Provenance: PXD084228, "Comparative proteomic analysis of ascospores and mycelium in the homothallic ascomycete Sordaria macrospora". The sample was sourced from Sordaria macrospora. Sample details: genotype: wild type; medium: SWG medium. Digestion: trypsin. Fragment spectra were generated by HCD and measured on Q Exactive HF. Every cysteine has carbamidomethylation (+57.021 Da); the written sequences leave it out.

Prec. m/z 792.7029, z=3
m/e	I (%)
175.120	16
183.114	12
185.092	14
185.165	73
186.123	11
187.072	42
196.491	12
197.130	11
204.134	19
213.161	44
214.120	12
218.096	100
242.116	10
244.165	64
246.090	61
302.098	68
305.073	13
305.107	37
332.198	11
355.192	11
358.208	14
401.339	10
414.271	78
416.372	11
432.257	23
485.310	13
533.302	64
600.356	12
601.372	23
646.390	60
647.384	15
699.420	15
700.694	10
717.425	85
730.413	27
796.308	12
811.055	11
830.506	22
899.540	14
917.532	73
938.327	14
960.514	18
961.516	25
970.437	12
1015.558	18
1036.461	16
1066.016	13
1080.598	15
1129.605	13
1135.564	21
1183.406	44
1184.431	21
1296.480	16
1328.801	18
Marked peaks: y1 at 175.120, y4 at 432.257, y5 at 533.302, y6 at 646.390, y7 at 717.425, y8 at 830.506, y9 at 917.532, y10 at 1080.598, y18++ at 1066.016, b2 at 246.090, b9 at 1183.406, b10 at 1296.480, y7-H2O at 699.420, y9-H2O at 899.540, a2 at 218.096
Call: [+43.0058]-MAFCDDREDIYSLALTAVSR [0.85]
Precursor mass error: -0.7 ppm
Bonds covered: 10 of 19
Precursor neutral mass: 2375.087 Da